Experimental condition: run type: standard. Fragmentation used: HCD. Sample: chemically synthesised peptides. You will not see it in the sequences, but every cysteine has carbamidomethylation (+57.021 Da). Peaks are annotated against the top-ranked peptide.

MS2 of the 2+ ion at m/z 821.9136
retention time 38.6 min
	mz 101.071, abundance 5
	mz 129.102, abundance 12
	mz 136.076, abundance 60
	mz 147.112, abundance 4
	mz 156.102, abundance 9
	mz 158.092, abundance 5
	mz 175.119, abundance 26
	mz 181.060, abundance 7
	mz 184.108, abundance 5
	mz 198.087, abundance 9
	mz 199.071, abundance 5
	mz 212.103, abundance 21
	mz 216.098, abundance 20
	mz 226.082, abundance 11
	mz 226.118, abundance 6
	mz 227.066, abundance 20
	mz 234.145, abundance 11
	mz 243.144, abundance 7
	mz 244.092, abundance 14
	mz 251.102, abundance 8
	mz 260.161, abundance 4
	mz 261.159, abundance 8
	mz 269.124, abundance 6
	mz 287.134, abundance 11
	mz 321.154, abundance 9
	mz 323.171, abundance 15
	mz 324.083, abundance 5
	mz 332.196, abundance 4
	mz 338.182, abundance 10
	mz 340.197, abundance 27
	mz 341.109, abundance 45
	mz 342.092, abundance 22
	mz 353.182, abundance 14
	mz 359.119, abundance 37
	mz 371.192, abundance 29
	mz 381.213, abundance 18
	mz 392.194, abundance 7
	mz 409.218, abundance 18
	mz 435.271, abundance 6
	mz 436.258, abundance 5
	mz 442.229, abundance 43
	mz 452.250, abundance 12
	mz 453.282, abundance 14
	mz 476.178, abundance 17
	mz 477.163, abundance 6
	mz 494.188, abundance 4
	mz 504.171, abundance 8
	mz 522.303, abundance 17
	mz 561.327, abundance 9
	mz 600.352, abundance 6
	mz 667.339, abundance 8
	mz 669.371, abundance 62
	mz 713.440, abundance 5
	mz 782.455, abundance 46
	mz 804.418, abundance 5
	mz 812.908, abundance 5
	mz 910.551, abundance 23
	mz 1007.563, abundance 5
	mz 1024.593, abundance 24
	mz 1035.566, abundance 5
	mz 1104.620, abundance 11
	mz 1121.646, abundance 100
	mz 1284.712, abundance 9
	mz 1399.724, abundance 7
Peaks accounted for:
175.119  y1 +R
338.182  y2 +Y
409.218  y3 +A
522.303  y4 +L
669.371  y5 +F
782.455  y6 +I
910.551  y7 +K
1024.593  y8 +N
1121.646  y9 +P
561.327  y9(2+)
1284.712  y10 +Y
1399.724  y11 +D
244.092  b2 +QD
359.119  b3 +D
158.092  y1-NH3
321.154  y2-NH3
392.194  y3-NH3
1007.563  y8-NH3
1104.620  y9-NH3
226.082  b2-H2O
227.066  b2-NH3
341.109  b3-H2O
342.092  b3-NH3
504.171  b4-H2O
101.071  a1
216.098  a2
812.908  prec-H2O(2+)
184.108  int. PN-CO
212.103  int. PN
243.144  int. NK
261.159  int. IF
332.196  int. FLA
340.197  int. PNK
453.282  int. PNKI
600.352  int. PNKIF
136.076  imm(Y)
Top candidate: QDDYPNKIFLAYR
Assignment confidence: high, 99%
PTMs: none
Matched intensity: 71%
Bond coverage: 11 of 12
Neutral mass: 1641.813 Da
Order taken from the database: Q1-D2